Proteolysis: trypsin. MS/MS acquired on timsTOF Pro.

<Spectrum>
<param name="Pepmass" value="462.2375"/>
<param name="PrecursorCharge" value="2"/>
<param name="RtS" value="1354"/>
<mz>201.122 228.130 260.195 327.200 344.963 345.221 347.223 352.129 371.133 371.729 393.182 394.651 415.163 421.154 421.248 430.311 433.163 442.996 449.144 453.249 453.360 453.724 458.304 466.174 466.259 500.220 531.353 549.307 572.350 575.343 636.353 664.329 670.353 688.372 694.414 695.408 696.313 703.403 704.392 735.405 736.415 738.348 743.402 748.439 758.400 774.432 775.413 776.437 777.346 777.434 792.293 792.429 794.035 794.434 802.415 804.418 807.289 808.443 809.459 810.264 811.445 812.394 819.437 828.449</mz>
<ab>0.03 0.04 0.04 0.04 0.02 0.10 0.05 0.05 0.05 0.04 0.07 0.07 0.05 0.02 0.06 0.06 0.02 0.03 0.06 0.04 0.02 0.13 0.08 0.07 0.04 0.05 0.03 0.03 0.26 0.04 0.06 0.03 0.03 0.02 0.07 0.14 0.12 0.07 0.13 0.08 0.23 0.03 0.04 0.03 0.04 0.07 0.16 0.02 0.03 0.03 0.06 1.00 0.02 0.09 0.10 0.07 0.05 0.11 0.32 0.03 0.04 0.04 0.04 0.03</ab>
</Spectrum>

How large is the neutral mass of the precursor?
Result 922.460 Da; calc: (m/z − 1.00728) × 2.

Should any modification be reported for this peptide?
No modification to report.

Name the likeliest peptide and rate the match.
MGYNIGLR
Assignment confidence: 0.99

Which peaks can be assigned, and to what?
345.221 [y3], 458.304 [y4], 572.350 [y5], 735.405 [y6], 792.429 [y7], 352.129 [b3], 466.174 [b4], 449.144 [b4-NH3], 453.724 [parent-NH3++]

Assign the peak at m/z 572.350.
The m/z 572.350 peak is y5, meaning the last 5 residues (NIGLR), charge 1+.

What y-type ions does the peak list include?
y3, y4, y5, y6 and y7.

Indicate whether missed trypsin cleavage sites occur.
Missed sites: 0.

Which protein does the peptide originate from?
Trafficking protein particle complex subunit BET3 (PDIGIT_LOCUS12882, A0A9W4UQQ8), residues 55 to 62.